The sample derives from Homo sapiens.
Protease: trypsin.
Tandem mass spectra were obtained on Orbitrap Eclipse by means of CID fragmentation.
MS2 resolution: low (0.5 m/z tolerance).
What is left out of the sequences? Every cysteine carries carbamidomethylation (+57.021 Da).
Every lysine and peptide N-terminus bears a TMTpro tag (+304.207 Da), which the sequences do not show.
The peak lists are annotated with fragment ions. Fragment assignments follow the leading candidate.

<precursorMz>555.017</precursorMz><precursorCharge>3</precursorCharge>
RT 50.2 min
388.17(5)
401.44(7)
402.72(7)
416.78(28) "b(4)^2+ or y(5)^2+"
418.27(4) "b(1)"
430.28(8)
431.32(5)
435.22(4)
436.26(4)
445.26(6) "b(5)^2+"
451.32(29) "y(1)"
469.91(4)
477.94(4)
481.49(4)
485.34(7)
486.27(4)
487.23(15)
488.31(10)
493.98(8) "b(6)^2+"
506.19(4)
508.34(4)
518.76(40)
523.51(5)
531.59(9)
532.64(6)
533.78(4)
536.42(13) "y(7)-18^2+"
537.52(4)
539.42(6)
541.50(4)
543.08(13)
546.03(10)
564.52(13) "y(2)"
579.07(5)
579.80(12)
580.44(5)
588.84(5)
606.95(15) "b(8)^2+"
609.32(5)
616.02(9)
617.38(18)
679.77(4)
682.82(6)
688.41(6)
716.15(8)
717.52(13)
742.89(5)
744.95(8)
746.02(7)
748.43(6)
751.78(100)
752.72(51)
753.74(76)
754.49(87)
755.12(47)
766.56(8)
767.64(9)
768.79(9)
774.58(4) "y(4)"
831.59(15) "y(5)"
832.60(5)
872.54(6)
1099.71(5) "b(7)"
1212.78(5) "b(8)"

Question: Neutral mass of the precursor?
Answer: Subtract 1.00728 from the m/z and multiply the result by 3: 1662.029 Da.

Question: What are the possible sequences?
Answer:
* LREEGPIIK, 0.98

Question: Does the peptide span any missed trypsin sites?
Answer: 1 left uncut: after R2.

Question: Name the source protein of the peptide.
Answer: Rho guanine nucleotide exchange factor 11 (ARHGEF11, O15085), residues 799 to 807.

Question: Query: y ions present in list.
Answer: y1, y2, y4 and y5.

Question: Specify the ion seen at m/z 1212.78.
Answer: Ion: b(8). m/z: 1212.78. Corresponds to the first 8 residues (LREEGPII), charge 1+.